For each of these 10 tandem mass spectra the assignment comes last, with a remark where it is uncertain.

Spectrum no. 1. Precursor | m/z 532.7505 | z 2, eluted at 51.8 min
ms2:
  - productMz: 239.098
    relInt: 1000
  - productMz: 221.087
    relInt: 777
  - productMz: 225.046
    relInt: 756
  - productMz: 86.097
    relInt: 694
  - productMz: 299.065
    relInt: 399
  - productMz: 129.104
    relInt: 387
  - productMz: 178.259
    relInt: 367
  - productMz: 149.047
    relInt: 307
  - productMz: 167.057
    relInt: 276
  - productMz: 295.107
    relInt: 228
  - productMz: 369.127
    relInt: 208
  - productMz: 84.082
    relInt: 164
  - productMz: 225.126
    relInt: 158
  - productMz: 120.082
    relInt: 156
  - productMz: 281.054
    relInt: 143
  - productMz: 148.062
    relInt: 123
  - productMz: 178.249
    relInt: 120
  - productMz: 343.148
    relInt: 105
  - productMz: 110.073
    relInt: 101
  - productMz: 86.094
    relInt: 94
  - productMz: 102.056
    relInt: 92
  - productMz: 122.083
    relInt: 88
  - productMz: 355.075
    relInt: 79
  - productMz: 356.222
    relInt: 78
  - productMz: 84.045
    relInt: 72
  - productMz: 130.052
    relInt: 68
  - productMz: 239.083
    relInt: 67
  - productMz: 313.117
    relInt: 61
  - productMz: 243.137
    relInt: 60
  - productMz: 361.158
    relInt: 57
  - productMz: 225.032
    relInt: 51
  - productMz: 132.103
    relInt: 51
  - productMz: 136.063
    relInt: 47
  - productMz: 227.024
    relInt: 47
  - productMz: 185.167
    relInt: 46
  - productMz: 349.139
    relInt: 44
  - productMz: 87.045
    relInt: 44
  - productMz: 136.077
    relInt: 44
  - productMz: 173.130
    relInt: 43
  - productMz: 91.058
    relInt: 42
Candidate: [Acetyl]-SLIC[Carbamidomethyl]SISNE
Assignment confidence: tentative
Fragment ions: 84.045: immonium E-H2O, 86.097: immonium L/I, 102.056: a1, 130.052: b1, 148.062: y1, 225.126: b2-H2O, 243.137: b2, 349.139: y3, 356.222: b3

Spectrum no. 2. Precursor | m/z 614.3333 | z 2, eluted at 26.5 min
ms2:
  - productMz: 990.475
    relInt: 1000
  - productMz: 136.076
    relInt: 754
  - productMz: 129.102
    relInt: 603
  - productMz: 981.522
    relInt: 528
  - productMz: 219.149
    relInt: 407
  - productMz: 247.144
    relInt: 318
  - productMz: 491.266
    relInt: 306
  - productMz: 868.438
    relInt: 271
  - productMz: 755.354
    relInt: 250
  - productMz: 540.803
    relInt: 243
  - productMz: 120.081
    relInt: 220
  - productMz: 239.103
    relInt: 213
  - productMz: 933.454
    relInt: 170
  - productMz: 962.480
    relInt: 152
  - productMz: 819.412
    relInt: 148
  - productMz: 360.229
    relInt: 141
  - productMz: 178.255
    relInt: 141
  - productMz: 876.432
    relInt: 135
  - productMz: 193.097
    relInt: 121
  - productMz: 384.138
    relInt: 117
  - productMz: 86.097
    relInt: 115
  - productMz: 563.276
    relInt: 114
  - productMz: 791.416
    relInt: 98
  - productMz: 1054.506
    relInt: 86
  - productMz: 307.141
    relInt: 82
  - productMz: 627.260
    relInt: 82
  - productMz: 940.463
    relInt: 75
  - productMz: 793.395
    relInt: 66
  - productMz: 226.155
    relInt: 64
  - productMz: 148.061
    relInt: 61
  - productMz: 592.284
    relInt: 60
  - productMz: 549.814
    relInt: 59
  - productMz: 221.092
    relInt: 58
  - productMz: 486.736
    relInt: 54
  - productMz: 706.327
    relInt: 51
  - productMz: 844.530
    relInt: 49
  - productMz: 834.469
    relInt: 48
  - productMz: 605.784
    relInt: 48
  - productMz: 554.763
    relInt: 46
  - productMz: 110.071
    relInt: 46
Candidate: FVLIKKDVDE with a sodium ion in place of a proton (+21.982 Da); the site is not settled
Assignment confidence: good
Fragment ions: 86.097: immonium L/I, 120.081: immonium F, 148.061: y1, 219.149: a2, 247.144: b2, 360.229: b3, 384.138: y3, 491.266: y8 2+, 540.803: b9 2+, 627.260: y5, 755.354: y6, 844.530: b7, 868.438: y7, 981.522: y8

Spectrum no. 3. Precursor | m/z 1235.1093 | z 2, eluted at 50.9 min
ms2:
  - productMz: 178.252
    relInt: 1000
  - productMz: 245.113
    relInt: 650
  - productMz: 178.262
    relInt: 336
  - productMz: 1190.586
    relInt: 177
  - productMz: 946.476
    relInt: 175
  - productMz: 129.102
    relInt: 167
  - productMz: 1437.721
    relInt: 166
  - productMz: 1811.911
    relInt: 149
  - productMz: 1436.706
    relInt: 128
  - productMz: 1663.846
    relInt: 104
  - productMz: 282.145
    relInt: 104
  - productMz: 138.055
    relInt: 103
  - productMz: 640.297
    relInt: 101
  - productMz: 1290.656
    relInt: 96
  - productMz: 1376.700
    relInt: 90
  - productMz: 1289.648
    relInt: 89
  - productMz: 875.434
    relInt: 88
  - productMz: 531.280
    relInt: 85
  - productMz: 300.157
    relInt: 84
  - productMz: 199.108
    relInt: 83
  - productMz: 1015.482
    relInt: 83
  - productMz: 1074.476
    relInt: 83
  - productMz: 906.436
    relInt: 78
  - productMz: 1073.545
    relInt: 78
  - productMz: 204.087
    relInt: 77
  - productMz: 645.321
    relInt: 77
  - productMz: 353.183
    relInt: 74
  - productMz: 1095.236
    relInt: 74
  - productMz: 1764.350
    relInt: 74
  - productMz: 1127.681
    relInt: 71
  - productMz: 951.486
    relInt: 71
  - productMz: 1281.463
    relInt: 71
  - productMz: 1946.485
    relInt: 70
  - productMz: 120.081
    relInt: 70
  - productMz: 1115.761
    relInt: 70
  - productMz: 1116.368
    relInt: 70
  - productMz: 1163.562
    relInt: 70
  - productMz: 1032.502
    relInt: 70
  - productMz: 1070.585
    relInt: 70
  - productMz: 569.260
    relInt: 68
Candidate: GTEPTTAFNLFVGNLNFNKSAPE picked at isotope +1
Assignment confidence: good
Mods: none; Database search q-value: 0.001
Fragment ions: 120.081: immonium F, 245.113: y2, 282.145: int(PTT-H2O), 300.157: int(PTT), 531.280: y5, 569.260: b6-H2O, 640.297: b7-H2O, 645.321: y6, 906.436: y8, 1015.482: b10-NH3, 1032.502: b10, 1190.586: y11, 1289.648: y12, 1290.656: y12 13C, 1436.706: y13, 1437.721: y13 13C, 1663.846: y15

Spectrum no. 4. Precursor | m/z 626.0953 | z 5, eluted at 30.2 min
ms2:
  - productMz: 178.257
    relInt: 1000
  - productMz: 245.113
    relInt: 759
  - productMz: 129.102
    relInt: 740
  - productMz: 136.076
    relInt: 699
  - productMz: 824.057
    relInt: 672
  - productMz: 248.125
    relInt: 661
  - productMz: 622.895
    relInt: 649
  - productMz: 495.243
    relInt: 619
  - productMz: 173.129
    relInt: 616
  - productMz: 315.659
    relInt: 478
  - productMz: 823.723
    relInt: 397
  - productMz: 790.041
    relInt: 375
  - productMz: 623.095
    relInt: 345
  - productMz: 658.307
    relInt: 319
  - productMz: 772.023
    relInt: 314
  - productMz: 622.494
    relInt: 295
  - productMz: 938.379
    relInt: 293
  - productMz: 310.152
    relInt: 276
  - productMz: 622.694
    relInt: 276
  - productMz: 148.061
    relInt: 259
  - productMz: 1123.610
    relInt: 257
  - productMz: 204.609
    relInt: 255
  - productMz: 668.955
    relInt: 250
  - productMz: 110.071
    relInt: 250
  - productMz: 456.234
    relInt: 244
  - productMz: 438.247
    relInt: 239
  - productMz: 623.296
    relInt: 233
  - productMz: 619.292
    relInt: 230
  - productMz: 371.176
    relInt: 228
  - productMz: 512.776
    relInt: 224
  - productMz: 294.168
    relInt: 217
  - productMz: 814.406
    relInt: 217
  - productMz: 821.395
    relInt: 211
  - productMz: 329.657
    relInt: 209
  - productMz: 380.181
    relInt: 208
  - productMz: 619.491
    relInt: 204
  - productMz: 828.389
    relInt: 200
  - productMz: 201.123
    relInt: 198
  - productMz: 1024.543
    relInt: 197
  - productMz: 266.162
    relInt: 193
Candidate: RHNSYTC[Cysteinyl]EATHKTSTSPIVKSFNRNE
Assignment confidence: speculative
Fragment ions: 110.071: immonium H, 136.076: immonium Y, 148.061: y1, 204.609: b3 2+, 248.125: b4 2+, 294.168: b2, 310.152: int(ATH), 329.657: b5 2+, 371.176: b6-H2O 2+, 380.181: b6 2+, 438.247: int(ATHK), 495.243: b4, 622.494: parent-H2O 5+, 622.694: parent-NH3 5+, 622.895: parent-NH3 5+ 13C, 623.095: parent-NH3 5+ 13C2, 623.296: parent-NH3 5+ 13C3, 658.307: b5, 790.041: y20 3+, 823.723: y21 3+, 824.057: y21 3+ 13C

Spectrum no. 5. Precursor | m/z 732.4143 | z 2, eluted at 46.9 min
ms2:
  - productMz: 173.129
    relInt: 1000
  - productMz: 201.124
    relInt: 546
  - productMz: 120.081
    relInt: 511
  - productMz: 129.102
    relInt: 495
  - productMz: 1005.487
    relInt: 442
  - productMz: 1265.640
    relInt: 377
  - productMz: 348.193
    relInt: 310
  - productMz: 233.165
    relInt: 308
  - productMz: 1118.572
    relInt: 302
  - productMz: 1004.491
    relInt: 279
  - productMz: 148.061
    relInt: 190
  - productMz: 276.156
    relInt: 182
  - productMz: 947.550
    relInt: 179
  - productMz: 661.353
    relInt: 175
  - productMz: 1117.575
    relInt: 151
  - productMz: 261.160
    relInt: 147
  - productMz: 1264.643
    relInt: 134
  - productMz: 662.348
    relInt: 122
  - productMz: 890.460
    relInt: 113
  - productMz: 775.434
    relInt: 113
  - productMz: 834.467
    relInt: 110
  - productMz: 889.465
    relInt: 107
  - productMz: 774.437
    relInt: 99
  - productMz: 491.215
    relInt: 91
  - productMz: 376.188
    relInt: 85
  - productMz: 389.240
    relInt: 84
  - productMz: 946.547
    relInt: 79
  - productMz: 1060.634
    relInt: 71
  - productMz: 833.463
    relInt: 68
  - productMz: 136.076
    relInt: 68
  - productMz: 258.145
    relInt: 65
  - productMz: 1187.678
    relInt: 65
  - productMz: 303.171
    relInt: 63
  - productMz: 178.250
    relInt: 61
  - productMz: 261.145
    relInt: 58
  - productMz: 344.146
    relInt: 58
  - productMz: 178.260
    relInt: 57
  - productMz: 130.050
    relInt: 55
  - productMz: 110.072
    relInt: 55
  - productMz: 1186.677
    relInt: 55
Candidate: AQLAHIQALISGIE
Assignment confidence: fair
Fragment ions: 110.072: immonium H, 130.050: y1-H2O, 148.061: y1, 261.145: y2, 833.463: b8, 946.547: b9, 1186.677: b12-NH3, 1187.678: b12-NH3 13C

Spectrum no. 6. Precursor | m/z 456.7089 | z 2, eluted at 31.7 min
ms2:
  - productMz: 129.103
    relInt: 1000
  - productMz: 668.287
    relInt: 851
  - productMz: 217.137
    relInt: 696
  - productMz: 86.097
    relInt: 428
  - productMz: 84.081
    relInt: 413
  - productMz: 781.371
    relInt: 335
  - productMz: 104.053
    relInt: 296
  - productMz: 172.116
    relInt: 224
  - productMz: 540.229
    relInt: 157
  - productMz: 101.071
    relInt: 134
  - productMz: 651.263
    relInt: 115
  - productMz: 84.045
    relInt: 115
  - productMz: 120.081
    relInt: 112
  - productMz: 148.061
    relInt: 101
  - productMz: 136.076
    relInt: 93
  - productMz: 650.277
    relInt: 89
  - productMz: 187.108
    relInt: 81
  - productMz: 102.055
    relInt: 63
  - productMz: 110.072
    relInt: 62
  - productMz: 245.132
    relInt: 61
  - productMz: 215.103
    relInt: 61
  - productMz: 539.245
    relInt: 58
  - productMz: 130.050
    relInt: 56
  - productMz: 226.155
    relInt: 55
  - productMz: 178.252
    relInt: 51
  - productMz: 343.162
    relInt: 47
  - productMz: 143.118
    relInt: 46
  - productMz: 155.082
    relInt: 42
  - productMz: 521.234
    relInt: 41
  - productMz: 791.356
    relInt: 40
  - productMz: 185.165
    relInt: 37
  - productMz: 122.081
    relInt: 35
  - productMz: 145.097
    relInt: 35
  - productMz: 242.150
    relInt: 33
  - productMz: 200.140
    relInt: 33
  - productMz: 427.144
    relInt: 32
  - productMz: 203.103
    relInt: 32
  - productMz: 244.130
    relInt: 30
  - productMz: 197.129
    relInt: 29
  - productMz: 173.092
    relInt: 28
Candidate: MIQLQEE with a sodium ion in place of a proton (+21.982 Da); the site is not settled
Assignment confidence: good
Fragment ions: 84.045: immonium E-H2O, 86.097: immonium L/I, 101.071: immonium Q, 102.055: immonium E, 104.053: immonium M, 130.050: y1-H2O, 148.061: y1, 217.137: a2, 242.150: int(IQ), 245.132: b2, 427.144: y3, 521.234: int(QLQE[Cation:Na]), 540.229: y4, 650.277: y5-H2O, 651.263: y5-NH3, 668.287: y5, 781.371: y6

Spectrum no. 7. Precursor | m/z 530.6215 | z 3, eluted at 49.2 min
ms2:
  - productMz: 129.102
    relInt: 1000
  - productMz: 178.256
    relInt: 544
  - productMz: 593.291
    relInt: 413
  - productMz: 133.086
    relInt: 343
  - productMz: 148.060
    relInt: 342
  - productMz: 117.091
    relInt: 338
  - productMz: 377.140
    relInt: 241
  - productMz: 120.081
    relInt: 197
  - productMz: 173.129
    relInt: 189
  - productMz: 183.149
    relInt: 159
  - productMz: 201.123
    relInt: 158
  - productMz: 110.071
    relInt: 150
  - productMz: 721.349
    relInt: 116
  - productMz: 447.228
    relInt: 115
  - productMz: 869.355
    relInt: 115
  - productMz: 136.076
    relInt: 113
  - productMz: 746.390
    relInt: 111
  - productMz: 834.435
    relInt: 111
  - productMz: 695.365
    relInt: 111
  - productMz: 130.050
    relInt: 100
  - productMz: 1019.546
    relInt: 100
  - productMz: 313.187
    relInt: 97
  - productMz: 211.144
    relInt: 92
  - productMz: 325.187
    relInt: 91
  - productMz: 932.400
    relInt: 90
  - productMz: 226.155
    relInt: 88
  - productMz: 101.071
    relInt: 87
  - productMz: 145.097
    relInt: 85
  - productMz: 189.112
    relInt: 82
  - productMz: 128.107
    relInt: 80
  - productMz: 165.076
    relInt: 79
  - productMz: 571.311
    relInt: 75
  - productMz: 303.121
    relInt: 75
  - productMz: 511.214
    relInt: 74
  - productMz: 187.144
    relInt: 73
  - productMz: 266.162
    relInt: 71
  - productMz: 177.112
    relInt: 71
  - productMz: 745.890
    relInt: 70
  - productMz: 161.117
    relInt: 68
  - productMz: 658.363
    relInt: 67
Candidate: none found

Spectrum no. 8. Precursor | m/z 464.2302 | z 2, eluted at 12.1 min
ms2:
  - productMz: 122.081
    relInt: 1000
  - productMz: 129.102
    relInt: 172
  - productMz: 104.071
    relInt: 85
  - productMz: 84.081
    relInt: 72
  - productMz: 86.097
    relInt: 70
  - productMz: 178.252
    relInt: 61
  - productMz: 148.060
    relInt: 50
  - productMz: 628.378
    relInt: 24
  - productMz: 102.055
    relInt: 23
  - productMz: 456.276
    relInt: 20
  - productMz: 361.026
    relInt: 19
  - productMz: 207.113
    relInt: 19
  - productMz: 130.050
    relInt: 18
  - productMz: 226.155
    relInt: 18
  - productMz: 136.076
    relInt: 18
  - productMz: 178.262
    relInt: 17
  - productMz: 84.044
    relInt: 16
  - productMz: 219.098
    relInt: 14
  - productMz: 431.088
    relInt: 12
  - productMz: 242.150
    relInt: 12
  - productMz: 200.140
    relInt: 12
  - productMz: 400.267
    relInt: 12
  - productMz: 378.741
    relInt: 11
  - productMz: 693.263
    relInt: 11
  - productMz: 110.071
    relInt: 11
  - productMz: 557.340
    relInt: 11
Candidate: EARPGPTAE
Assignment confidence: speculative
Runners-up: KPEWPAAE [speculative]
Fragment ions for the first candidate: 84.044: immonium E-H2O, 102.055: a1, 130.050: y1-H2O, 148.060: y1, 219.098: y2

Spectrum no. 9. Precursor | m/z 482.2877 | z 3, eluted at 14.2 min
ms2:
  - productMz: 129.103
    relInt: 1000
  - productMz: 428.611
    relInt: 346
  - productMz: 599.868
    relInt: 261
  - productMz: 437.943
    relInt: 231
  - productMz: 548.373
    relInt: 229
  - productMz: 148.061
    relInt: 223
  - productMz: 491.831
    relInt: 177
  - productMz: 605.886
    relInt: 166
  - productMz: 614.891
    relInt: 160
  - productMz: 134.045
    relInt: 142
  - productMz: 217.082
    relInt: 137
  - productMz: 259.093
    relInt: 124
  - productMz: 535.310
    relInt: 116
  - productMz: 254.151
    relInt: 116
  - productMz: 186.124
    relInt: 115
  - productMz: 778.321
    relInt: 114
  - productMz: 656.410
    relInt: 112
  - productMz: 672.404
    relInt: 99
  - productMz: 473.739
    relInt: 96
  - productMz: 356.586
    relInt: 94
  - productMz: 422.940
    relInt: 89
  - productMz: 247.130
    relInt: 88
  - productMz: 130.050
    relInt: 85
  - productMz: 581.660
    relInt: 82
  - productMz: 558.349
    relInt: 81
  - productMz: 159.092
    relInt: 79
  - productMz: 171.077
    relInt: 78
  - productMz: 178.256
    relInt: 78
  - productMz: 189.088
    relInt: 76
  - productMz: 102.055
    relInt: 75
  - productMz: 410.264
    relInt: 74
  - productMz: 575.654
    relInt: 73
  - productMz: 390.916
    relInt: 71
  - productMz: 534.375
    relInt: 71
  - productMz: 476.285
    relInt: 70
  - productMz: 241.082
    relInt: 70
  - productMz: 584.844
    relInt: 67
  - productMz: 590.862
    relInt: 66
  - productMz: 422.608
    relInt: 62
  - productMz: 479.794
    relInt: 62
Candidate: TDIKRNKKTLLD
Assignment confidence: good
Mods: none; Precursor error: +0.2 ppm; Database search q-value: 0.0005
Fragment ions: 134.045: y1, 189.088: a2, 217.082: b2, 247.130: y2, 410.264: y10 3+, 476.285: parent-H2O 3+, 558.349: y9 2+, 590.862: b10-H2O 2+, 599.868: b10 2+, 605.886: y10-H2O 2+, 614.891: y10 2+, 656.410: b11 2+, 672.404: y11 2+

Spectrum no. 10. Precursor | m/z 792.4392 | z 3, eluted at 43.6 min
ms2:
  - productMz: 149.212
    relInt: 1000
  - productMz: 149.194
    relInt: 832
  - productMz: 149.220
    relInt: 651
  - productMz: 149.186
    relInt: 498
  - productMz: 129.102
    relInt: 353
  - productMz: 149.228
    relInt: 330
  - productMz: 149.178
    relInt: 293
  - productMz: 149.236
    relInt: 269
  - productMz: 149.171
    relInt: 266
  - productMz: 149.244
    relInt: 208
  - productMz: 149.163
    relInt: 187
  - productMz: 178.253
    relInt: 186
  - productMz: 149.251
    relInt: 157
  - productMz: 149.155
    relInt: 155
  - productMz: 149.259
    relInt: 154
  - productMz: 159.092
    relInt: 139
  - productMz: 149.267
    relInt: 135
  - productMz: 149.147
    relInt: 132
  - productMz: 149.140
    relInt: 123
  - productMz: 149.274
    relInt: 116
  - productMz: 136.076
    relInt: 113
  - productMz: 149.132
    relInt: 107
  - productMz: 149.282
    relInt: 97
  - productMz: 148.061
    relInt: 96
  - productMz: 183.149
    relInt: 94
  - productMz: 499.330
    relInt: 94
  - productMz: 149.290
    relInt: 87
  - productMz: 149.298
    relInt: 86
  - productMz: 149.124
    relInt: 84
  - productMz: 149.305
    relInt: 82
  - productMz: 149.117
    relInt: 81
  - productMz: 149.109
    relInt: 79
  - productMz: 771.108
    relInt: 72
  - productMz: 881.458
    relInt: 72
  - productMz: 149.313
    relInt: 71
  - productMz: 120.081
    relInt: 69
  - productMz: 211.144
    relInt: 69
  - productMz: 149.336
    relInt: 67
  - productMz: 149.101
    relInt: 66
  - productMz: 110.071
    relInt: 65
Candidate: unassigned

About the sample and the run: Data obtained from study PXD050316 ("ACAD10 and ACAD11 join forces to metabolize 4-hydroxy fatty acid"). The biological source of the sample is Homo sapiens. Recorded for this sample: material: cell lysate affinity pull-down; extract: anti-HA pull-down. The digesting enzyme was Glu-C. The peptide ions were fragmented by HCD; the mass spectrometer was Orbitrap Fusion Lumos.